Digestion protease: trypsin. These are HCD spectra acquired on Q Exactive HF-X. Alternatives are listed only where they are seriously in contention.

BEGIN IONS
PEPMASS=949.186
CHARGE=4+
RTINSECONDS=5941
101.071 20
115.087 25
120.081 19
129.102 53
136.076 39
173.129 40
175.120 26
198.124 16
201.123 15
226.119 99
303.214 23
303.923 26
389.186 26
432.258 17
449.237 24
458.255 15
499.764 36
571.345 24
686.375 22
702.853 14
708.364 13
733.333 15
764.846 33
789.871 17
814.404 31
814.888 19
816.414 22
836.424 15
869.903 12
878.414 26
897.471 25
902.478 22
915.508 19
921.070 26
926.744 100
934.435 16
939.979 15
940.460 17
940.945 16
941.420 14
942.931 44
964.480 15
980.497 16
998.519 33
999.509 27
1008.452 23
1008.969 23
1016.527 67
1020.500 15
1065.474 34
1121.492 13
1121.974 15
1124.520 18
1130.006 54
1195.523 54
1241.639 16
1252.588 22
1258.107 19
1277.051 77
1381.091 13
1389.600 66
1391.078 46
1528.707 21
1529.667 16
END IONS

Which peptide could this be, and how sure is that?
* SLKELDQTTPQYMENMEQVFEQC[+57.0215]QQFEEKR | 99%

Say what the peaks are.
926.744 [y21³⁺]; 226.119 [internal-PQ]; 1277.051 [y19²⁺]; 1016.527 [b9]; 1389.600 [y21²⁺]; 1195.523 [y18²⁺]; 1130.006 [y17²⁺]; 942.931 [y14²⁺]; 173.129 [a2]; 136.076 [Imm-Y]; 499.764 [b9-H2O²⁺]; 1065.474 [y16²⁺]; 764.846 [y11²⁺]; 998.519 [b9-H2O]; 999.509 [b9-NH3]; 175.120 [y1]; 878.414 [y13²⁺]; 897.471 [b8-H2O]; 449.237 [b8-H2O²⁺]; 571.345 [b5]; 303.214 [y2]; 1008.452 [y15²⁺]; 686.375 [b6]; 1252.588 [y9]; 1528.707 [y11]; 101.071 [Imm-Q]; 120.081 [Imm-F]; 1124.520 [y8]; 432.258 [y3]; 934.435 [y14-NH3²⁺]; 198.124 [internal-PQ-CO]; 1241.639 [b11]; 458.255 [b4]; 964.480 [y7]; 201.123 [b2]; 836.424 [y6]; 702.853 [b12²⁺]; 1121.492 [y17-NH3²⁺]; 708.364 [y5]; 1381.091 [y21-NH3²⁺]; 869.903 [y13-NH3²⁺]

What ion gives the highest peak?
For m/z 926.744, the assignment is y21³⁺: the last 21 residues (PQYMENMEQVFEQCQQFEEKR), charge 3+.